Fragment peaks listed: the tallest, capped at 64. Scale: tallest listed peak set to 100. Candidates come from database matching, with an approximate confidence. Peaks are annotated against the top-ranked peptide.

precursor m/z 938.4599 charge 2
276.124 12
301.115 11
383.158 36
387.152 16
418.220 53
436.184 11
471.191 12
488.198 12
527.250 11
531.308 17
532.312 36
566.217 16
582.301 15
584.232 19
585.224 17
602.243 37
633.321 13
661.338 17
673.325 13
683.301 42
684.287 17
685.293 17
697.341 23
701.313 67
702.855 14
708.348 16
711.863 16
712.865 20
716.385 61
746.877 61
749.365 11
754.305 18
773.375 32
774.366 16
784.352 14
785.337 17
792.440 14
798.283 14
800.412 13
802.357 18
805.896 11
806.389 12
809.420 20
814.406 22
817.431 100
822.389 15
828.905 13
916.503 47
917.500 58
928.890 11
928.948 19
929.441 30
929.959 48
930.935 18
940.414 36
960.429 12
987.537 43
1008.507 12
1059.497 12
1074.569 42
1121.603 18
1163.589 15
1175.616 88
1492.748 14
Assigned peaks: 418.220 = y3 +GWR, 531.308 = y4 +I, 716.385 = y6 +GQ, 817.431 = y7 +T, 916.503 = y8 +V, 987.537 = y9 +A, 1074.569 = y10 +S, 1175.616 = y11 +T, 809.420 = y15++, 387.152 = b3 +EEQ, 488.198 = b4 +T, 602.243 = b5 +N, 701.313 = b6 +V, 802.357 = b7 +T, 960.429 = b9 +SA, 1059.497 = b10 +V, 800.412 = y7-NH3, 584.232 = b5-H2O, 683.301 = b6-H2O, 684.287 = b6-NH3, 784.352 = b7-H2O, 785.337 = b7-NH3, 774.366 = a7, 929.959 = prec-NH3++
ID: EEQTNVTSAVTGQIGWR (0.99)
Elemental formula: C79H126N24O29
Monoisotopic mass: 1874.9123 Da
Error: -3.7 ppm
Share of listed intensity explained: 52%
Bond coverage: 12 of 16
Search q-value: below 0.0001
Precursor neutral mass: 1874.905 Da

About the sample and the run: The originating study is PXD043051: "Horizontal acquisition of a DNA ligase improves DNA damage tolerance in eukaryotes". Source species: Adineta vaga. The sample: material: whole animal soluble protein extract. Enzymatic digestion was performed using trypsin. MS/MS acquired on timsTOF Pro.